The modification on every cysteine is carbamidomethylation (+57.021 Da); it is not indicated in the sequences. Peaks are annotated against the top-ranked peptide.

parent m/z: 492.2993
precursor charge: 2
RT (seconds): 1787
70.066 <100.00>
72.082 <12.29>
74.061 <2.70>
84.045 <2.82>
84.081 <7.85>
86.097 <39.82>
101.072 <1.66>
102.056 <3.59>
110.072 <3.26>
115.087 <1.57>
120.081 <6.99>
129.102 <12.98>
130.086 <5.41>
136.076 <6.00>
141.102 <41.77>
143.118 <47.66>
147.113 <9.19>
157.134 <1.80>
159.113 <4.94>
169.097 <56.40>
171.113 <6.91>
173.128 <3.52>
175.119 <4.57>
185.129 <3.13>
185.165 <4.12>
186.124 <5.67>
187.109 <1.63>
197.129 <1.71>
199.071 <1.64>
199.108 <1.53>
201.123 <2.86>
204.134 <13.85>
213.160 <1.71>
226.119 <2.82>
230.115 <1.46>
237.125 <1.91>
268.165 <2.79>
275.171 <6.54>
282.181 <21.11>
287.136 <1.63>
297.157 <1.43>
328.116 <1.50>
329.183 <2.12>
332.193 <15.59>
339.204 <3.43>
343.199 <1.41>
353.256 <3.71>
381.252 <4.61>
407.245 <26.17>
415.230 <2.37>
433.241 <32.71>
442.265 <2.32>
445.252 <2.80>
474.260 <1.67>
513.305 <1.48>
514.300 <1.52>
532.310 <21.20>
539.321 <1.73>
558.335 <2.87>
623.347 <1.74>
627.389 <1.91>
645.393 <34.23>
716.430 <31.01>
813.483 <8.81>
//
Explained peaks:
| m/z | ion |
|---|---|
| 147.113 | y1 +K |
| 204.134 | y2 +G |
| 275.171 | y3 +A |
| 332.193 | y4 +G |
| 433.241 | y5 +T |
| 532.310 | y6 +V |
| 645.393 | y7 +L |
| 716.430 | y8 +A |
| 813.483 | y9 +P |
| 407.245 | y9^2 |
| 171.113 | b2 +GL |
| 268.165 | b3 +P |
| 339.204 | b4 +A |
| 129.102 | y1-H2O |
| 130.086 | y1-NH3 |
| 186.124 | y2-H2O |
| 187.109 | y2-NH3 |
| 415.230 | y5-H2O |
| 514.300 | y6-H2O |
| 143.118 | a2 |
| 141.102 | internal-PA-CO |
| 157.134 | internal-AL-CO |
| 169.097 | internal-PA |
| 173.128 | internal-VT-CO |
| 185.129 | internal-AL |
| 185.165 | internal-LV-CO |
| 201.123 | internal-VT |
| 213.160 | internal-LV |
| 230.115 | internal-TGA |
| 282.181 | internal-LPA |
| 287.136 | internal-TGAG |
| 329.183 | internal-VTGA |
| 381.252 | internal-PALV |
| 539.321 | internal-PALVTG |
| 70.066 | imm(P) |
| 72.082 | imm(V) |
| 74.061 | imm(T) |
| 84.081 | imm(K-NH3) |
| 86.097 | imm(L/I) |
Best hit: GLPALVTGAGK
Confidence: 99%
Modifications: none
Formula: C44H78N12O13
Precursor error: +3.0 ppm
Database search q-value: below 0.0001
Measured neutral mass: 982.584 Da

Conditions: The sample under study is from Felis catus. Sample conditions: material: brain tissue; health: healthy. Protein cleavage by trypsin. How were the spectra acquired? On Q Exactive HF, using HCD.